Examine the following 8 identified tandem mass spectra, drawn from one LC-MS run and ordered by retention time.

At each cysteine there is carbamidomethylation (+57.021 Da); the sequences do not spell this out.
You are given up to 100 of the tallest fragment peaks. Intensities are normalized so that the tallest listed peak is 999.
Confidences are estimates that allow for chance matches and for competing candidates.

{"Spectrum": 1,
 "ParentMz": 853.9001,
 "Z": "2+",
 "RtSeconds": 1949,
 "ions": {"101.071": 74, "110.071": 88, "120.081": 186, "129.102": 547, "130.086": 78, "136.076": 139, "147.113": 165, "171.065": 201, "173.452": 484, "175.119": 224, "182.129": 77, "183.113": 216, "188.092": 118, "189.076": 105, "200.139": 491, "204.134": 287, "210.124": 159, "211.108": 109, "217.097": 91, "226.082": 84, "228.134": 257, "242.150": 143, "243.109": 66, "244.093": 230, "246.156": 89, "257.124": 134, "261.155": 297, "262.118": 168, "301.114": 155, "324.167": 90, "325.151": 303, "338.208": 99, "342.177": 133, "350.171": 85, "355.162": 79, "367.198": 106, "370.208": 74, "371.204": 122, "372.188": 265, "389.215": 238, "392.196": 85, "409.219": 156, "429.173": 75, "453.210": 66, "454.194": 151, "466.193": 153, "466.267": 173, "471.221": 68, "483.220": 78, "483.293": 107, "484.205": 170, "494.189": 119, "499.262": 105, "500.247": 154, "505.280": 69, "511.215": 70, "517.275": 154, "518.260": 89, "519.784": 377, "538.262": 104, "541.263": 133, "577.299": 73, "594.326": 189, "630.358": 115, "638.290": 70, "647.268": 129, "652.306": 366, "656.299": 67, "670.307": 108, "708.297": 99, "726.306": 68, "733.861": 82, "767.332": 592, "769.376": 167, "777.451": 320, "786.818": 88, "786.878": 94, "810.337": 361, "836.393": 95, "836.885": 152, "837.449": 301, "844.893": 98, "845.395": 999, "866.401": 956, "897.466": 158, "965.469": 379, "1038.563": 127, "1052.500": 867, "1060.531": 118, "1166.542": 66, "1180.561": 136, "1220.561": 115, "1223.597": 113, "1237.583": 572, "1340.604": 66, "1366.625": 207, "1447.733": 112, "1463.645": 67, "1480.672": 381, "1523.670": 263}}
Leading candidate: [-17.0265]-QEKDYYKVESSYGK (very high)
Modifications: cyclisation to pyroglutamate on the N-terminus; Formula: C77H111N17O27; Cleavages seen: 10 of 13; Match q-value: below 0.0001; Order not shown by the fragments: Q1-E2, K3-D4
Fragment assignments: 101.07 -> Q immonium; 129.10 -> y1-H2O; 130.09 -> y1-NH3; 136.08 -> Y immonium; 147.11 -> y1; 204.13 -> y2; 350.17 -> y3-NH3; 367.20 -> y3; 466.19 -> b4-H2O; 484.21 -> b4; 541.26 -> y5; 647.27 -> b5; 670.31 -> y6; 733.86 -> y12^2+; 769.38 -> y7; 810.34 -> b6; 844.89 -> parent-H2O^2+; 845.40 -> parent-NH3^2+; 897.47 -> y8; 1060.53 -> y9; 1166.54 -> b9; 1223.60 -> y10; 1340.60 -> b11
Likely also present: QVNEGQSVVDNEYAR, 2+, precursor 854.40. Ions: 175.12 -> y1; 228.13 -> b2; 246.16 -> y2; 342.18 -> b3; 409.22 -> y3; 471.22 -> b4; 538.26 -> y4; 652.31 -> y5; 656.30 -> b6; 767.33 -> y6; 866.40 -> y7; 965.47 -> y8; 1052.50 -> y9; 1180.56 -> y10; 1237.58 -> y11; 1366.63 -> y12; 1480.67 -> y13

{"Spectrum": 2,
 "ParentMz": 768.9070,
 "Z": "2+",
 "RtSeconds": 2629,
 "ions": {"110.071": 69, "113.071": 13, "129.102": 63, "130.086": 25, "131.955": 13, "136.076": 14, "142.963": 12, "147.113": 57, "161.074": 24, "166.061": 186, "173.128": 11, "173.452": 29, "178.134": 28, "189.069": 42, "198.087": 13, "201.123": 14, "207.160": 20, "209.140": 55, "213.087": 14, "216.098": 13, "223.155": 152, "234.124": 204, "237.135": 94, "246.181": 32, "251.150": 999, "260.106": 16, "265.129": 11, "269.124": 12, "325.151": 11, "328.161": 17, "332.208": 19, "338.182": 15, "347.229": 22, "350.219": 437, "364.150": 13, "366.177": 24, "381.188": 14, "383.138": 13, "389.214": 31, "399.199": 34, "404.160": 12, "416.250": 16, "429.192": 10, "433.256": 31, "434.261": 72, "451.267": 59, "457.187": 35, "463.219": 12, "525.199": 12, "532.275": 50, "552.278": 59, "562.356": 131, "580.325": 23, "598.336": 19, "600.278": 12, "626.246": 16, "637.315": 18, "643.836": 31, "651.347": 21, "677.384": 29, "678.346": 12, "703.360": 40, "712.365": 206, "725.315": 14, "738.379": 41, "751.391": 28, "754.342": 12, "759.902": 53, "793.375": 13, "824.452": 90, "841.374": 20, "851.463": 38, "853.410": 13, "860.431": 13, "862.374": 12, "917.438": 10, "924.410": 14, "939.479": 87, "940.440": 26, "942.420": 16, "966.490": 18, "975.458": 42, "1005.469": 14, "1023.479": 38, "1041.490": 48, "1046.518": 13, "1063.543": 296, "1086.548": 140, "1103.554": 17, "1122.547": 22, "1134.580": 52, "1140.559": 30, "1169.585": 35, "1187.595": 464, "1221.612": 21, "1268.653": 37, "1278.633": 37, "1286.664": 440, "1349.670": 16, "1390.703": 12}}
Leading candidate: LHVTFDFDKSTVK (very high)
Modifications: none; Formula: C71H109N17O21; Cleavages seen: 12 of 12; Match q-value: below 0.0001; Order not shown by the fragments: none
Fragment assignments: 110.07 -> H immonium; 129.10 -> y1-H2O; 130.09 -> y1-NH3; 147.11 -> y1; 173.13 -> int(VT-CO); 201.12 -> int(VT); 209.14 -> int(HV-CO); 223.16 -> a2; 237.14 -> int(HV); 246.18 -> y2; 251.15 -> b2; 332.21 -> b3-H2O; 338.18 -> int(HVT); 347.23 -> y3; 350.22 -> b3; 364.15 -> int(TFD); 416.25 -> y4-H2O; 433.26 -> b4-H2O; 434.26 -> y4; 451.27 -> b4; 463.22 -> int(VTFD); 525.20 -> int(FDFD); 552.28 -> b9^2+; 562.36 -> y5; 580.33 -> b5-H2O; 598.34 -> b5; 637.32 -> b11-H2O^2+; 643.84 -> y11^2+; 677.38 -> y6; 703.36 -> y12-H2O^2+; 712.37 -> y12^2+; 759.90 -> parent-H2O^2+; 824.45 -> y7; 860.43 -> b7; 939.48 -> y8; 975.46 -> b8; 1086.55 -> y9; 1103.55 -> b9; 1169.59 -> y10-H2O; 1187.60 -> y10; 1268.65 -> y11-H2O; 1286.66 -> y11; 1390.70 -> b12
Likely also present: GMAGSAPDLSVYGNAK, 2+, precursor 769.37. Ions: 189.07 -> b2; 260.11 -> b3; 389.21 -> y4; 404.16 -> b5; 651.35 -> y6; 738.38 -> y7; 851.46 -> y8; 966.49 -> y9; 1063.54 -> y10; 1134.58 -> y11; 1221.61 -> y12; 1278.63 -> y13; 1349.67 -> y14

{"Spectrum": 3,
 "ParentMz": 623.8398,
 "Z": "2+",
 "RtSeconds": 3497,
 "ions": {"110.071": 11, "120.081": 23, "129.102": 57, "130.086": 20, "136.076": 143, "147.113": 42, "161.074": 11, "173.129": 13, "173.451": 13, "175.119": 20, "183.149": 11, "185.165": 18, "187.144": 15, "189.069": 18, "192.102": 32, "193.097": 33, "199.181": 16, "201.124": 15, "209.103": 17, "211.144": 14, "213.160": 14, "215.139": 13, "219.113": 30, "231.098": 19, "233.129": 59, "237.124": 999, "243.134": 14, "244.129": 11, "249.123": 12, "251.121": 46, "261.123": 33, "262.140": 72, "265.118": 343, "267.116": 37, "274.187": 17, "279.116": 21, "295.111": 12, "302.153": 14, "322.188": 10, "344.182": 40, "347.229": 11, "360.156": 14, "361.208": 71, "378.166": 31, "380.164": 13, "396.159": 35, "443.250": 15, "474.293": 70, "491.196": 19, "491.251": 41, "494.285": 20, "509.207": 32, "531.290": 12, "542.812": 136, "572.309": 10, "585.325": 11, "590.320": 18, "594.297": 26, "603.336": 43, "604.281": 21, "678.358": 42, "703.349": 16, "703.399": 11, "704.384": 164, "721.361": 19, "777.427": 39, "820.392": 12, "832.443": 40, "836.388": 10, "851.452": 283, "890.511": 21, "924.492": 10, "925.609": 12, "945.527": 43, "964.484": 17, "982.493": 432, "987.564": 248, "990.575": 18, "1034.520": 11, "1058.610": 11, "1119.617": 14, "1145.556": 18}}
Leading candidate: GMIIENELSLK (high)
Modifications: none; Formula: C54H95N13O18S; Cleavages seen: 6 of 10; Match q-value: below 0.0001; Order not shown by the fragments: G1-M2, N6-L8, S9-L10
Fragment assignments: 129.10 -> y1-H2O; 130.09 -> y1-NH3; 147.11 -> y1; 161.07 -> a2; 189.07 -> b2; 302.15 -> b3; 347.23 -> y3; 703.40 -> y6; 832.44 -> y7; 945.53 -> y8; 1058.61 -> y9
Likely also present: TYMFTELVDK, 2+, precursor 623.81. Ions: 262.14 -> y2; 265.12 -> b2; 361.21 -> y3; 396.16 -> b3; 474.29 -> y4; 603.34 -> y5; 704.38 -> y6; 851.45 -> y7; 982.49 -> y8; 1145.56 -> y9

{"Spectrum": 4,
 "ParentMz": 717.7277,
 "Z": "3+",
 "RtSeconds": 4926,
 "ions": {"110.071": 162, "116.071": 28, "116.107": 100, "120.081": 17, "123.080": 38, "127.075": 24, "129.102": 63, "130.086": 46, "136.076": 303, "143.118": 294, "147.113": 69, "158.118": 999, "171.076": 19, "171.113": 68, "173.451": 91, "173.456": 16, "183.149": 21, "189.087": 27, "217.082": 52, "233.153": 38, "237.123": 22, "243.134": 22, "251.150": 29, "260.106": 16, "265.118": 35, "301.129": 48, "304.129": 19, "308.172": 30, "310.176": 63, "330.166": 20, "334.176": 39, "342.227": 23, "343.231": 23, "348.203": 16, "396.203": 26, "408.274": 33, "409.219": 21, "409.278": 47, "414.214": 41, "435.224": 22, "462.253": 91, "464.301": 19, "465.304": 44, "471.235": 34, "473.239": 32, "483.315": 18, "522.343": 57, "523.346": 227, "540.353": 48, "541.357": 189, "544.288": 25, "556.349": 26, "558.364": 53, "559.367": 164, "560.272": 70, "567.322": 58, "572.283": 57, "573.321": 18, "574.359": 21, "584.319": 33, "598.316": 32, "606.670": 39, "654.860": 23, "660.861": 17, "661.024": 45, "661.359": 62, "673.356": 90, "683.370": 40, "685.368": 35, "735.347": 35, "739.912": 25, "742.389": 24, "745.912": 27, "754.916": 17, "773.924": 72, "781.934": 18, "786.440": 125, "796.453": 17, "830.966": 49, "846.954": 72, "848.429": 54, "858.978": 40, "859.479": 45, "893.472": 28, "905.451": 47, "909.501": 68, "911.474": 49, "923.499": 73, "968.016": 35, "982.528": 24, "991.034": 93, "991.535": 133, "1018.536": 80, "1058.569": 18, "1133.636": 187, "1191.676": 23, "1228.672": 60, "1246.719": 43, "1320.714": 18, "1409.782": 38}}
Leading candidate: GIYTGLHYIPLHLLSYYK (very high)
Modifications: none; Formula: C106H155N23O25; Cleavages seen: 14 of 17; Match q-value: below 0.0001; Order not shown by the fragments: G1-I2, G5-L6, P10-L11
Fragment assignments: 110.07 -> H immonium; 129.10 -> y1-H2O; 130.09 -> y1-NH3; 136.08 -> Y immonium; 143.12 -> a2; 147.11 -> y1; 171.11 -> b2; 237.12 -> y3^2+; 308.17 -> int(GLH); 310.18 -> y2; 334.18 -> b3; 348.20 -> int(PLH); 409.22 -> int(TGLH); 414.21 -> int(LHY); 435.22 -> b4; 462.25 -> y7^2+; 471.24 -> int(GLHY); 473.24 -> y3; 560.27 -> y4; 567.32 -> y9^2+; 606.67 -> y15^3+; 661.02 -> y16^3+; 661.36 -> y16^3+ isotope; 673.36 -> y5; 683.37 -> b12^2+; 739.91 -> b13^2+; 742.39 -> b7; 773.92 -> y12^2+; 786.44 -> y6; 796.45 -> b14^2+; 830.97 -> b15-H2O^2+; 858.98 -> y14^2+; 859.48 -> y14^2+ isotope; 905.45 -> b8; 909.50 -> y15^2+; 923.50 -> y7; 982.53 -> y16-NH3^2+; 991.03 -> y16^2+; 991.54 -> y16^2+ isotope; 1018.54 -> b9; 1133.64 -> y9; 1228.67 -> b11; 1246.72 -> y10; 1409.78 -> y11

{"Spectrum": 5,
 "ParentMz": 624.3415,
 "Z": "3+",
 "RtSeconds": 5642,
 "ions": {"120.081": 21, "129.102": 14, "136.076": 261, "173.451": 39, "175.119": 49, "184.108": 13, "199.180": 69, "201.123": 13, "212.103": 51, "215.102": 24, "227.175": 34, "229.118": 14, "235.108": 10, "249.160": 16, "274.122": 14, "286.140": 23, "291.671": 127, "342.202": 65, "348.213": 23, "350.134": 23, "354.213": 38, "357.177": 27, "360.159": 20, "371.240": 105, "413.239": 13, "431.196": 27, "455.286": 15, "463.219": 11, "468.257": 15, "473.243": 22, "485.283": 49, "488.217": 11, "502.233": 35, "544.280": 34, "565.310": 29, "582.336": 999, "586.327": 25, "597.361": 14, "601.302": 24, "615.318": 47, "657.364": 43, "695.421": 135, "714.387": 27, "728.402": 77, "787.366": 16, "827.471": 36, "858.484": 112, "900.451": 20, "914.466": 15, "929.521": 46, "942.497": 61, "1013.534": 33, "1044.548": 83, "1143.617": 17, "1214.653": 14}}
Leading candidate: ILDLMAAVDAYIPNPVR (very high)
Modifications: none; Formula: C85H139N21O24S; Cleavages seen: 14 of 16; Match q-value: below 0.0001; Order not shown by the fragments: P15-V16
Fragment assignments: 136.08 -> Y immonium; 175.12 -> y1; 184.11 -> int(PN-CO); 199.18 -> a2; 201.12 -> int(LD-CO); 212.10 -> int(PN); 215.10 -> int(VD); 227.18 -> b2; 229.12 -> int(LD); 235.11 -> int(AY); 274.12 -> int(MAA); 286.14 -> int(AVD); 291.67 -> y5^2+; 342.20 -> b3; 348.21 -> y6^2+; 350.13 -> int(DAY); 354.21 -> y3-NH3; 357.18 -> int(AAVD); 360.16 -> int(DLM); 371.24 -> y3; 431.20 -> int(DLMA); 455.29 -> b4; 463.22 -> int(DAYI); 468.26 -> y4-NH3; 473.24 -> int(LDLM); 485.28 -> y4; 565.31 -> y5-NH3; 582.34 -> y5; 586.33 -> b5; 657.36 -> b6; 695.42 -> y6; 728.40 -> b7; 827.47 -> b8; 858.48 -> y7; 929.52 -> y8; 942.50 -> b9; 1013.53 -> b10; 1044.55 -> y9; 1143.62 -> y10; 1214.65 -> y11

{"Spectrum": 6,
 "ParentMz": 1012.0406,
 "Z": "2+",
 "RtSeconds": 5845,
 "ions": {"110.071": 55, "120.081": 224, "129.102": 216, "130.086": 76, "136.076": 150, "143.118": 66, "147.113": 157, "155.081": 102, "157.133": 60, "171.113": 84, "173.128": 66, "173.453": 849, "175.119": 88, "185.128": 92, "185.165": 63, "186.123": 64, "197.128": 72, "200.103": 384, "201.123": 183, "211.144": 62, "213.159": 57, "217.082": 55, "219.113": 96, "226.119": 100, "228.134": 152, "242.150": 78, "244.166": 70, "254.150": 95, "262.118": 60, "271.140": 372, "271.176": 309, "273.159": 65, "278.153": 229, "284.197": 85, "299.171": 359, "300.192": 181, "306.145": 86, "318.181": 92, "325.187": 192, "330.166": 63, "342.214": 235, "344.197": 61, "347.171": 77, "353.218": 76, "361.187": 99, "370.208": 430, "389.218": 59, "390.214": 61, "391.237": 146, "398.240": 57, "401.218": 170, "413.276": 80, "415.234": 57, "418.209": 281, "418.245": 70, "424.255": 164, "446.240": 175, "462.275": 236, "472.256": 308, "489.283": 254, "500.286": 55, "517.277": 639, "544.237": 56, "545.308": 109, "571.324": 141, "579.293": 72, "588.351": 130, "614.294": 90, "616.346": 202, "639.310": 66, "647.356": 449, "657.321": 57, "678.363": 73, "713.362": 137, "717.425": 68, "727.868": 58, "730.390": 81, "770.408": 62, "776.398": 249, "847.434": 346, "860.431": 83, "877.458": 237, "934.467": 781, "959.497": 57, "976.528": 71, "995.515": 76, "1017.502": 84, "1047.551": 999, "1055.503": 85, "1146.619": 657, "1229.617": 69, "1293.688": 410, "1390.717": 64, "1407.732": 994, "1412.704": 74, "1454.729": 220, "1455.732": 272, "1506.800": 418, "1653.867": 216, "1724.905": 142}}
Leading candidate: AGAVAFVNFVLSAEGQAIMK (very high)
Modifications: none; Formula: C92H147N23O26S; Cleavages seen: 16 of 19; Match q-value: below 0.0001; Order not shown by the fragments: A1-A3, G15-Q16
Fragment assignments: 120.08 -> F immonium; 129.10 -> y1-H2O; 130.09 -> y1-NH3; 143.12 -> int(AV-CO); 147.11 -> y1; 157.13 -> int(AI-CO); 171.11 -> int(AV); 173.13 -> int(LS-CO); 185.13 -> int(AI); 185.17 -> int(VL-CO); 200.10 -> b3; 201.12 -> int(LS); 213.16 -> int(VL); 219.11 -> int(AF); 228.13 -> int(GAV); 242.15 -> int(AVA); 262.12 -> int(NF); 271.18 -> a4; 278.15 -> y2; 299.17 -> b4; 300.19 -> int(VLS); 318.18 -> int(VAF); 342.21 -> a5; 361.19 -> int(FVN); 370.21 -> b5; 389.22 -> int(AVAF); 391.24 -> y3; 462.28 -> y4; 489.28 -> a6; 517.28 -> b6; 588.35 -> a7; 616.35 -> b7; 647.36 -> y6; 713.36 -> b8-NH3; 730.39 -> b8; 776.40 -> y7; 847.43 -> y8; 860.43 -> b9-NH3; 877.46 -> b9; 934.47 -> y9; 959.50 -> b10-NH3; 976.53 -> b10; 1047.55 -> y10; 1146.62 -> y11; 1293.69 -> y12; 1390.72 -> y13-NH3; 1407.73 -> y13; 1506.80 -> y14; 1653.87 -> y15; 1724.91 -> y16

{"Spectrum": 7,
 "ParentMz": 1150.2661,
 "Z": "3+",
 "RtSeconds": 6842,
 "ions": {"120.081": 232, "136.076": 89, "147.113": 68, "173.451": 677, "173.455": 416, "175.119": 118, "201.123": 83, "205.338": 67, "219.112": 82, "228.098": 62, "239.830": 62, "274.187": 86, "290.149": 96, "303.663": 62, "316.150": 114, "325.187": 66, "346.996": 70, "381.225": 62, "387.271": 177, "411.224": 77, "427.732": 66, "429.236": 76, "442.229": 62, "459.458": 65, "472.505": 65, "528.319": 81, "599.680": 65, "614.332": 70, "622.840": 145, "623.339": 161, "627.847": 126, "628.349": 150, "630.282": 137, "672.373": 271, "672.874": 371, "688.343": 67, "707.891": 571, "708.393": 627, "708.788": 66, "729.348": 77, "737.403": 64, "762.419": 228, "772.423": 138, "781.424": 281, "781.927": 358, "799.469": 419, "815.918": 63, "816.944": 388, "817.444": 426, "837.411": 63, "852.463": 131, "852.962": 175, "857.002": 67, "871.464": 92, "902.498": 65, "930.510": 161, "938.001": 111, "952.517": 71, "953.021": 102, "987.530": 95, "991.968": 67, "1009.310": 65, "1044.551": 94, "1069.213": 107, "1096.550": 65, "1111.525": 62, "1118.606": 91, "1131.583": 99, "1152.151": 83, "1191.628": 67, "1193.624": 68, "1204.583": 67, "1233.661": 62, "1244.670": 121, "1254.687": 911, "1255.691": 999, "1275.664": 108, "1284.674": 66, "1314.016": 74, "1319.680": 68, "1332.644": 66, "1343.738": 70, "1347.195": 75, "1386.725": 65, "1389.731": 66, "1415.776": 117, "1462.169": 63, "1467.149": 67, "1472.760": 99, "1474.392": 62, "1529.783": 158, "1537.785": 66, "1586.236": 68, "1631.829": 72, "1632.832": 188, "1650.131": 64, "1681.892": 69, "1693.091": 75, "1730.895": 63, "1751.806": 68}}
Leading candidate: FPIGISFPAGSGLVAFAAVTGSM[+15.9949]PLNMPESVLVR (high)
Modifications: oxidation on M23; Formula: C158H250N38O44S2; Cleavages seen: 13 of 33; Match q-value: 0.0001; Order not shown by the fragments: F1-I5, S6-F7, P8-A9, S11-G12, A15-M23, P24-L25, N26-M27, P28-V31
Fragment assignments: 120.08 -> F immonium; 175.12 -> y1; 274.19 -> y2; 290.15 -> int(AFA); 316.15 -> int(ESV); 325.19 -> int(PLN); 387.27 -> y3; 429.24 -> int(ESVL); 528.32 -> b5; 627.85 -> y11^2+; 628.35 -> y11^2+ isotope; 762.42 -> b7; 799.47 -> y7; 930.51 -> b9; 987.53 -> b10; 1044.55 -> y9; 1131.58 -> b12; 1244.67 -> b13; 1254.69 -> y11; 1255.69 -> y11 isotope; 1343.74 -> b14; 1537.79 -> y31-NH3^2+; 1681.89 -> y16-CH4SO

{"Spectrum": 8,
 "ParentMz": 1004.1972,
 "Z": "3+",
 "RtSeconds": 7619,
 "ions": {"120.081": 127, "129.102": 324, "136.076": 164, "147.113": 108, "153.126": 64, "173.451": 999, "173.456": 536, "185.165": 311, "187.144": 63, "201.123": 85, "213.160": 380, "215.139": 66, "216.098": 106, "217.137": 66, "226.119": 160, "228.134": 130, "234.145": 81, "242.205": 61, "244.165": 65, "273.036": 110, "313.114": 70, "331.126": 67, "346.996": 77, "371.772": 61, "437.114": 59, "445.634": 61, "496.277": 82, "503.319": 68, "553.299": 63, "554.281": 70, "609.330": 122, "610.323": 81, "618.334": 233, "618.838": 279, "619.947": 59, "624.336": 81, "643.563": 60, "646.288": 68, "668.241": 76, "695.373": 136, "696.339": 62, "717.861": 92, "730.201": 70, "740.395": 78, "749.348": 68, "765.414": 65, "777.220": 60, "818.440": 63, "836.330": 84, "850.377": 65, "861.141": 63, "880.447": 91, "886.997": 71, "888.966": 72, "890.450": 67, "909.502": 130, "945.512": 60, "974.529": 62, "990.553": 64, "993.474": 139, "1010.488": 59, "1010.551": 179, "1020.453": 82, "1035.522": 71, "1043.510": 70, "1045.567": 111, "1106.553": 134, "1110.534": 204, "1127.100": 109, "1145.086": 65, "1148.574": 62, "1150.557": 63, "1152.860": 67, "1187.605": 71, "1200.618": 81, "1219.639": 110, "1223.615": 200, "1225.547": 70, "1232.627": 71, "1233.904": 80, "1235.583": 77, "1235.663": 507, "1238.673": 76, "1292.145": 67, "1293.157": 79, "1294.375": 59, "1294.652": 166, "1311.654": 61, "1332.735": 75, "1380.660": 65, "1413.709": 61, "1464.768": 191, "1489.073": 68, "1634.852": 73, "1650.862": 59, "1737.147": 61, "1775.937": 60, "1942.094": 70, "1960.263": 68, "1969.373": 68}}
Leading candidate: MIKESFEGALLLNTDLPQTTLAAGYVSK (high)
Modifications: none; Formula: C135H220N32O43S; Cleavages seen: 13 of 27; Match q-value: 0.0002; Order not shown by the fragments: M1-A9, N13-L16, P17-Q18, T20-L21, Y25-V26
Fragment assignments: 120.08 -> F immonium; 129.10 -> y1-H2O; 136.08 -> Y immonium; 147.11 -> y1; 217.14 -> a2; 234.15 -> y2; 313.11 -> int(NTD-H2O); 331.13 -> int(NTD); 496.28 -> y4; 553.30 -> y5; 609.33 -> y12-H2O^2+; 610.32 -> b11^2+; 618.33 -> y12^2+; 618.84 -> y12^2+ isotope; 624.34 -> y6; 695.37 -> y7; 909.50 -> y9; 993.47 -> b9; 1010.55 -> y10; 1106.55 -> b10; 1219.64 -> b11; 1235.66 -> y12; 1332.74 -> b12; 1775.94 -> b16
Likely also present: LVVDGQM[+15.9949]YGGLVQGIGLALTEDFDDLKK, 3+, precursor 1004.19. Ions: 213.16 -> b2; 503.32 -> y4; 765.41 -> y6; 880.45 -> y7; 1110.53 -> y9; 1223.62 -> y10; 1294.65 -> y11

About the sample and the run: Species in the dataset: Sulfurospirillum multivorans and Sulfurospirillum cavolei NBRC 109482. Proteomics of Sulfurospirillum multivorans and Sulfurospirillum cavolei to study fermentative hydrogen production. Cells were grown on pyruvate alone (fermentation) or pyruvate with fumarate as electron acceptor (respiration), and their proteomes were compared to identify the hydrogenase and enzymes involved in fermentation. Sample conditions: material: cells; extract: crude extract, short SDS gel cleanup. Proteins were cut into peptides with trypsin. Run on Orbitrap Fusion, fragmented with HCD.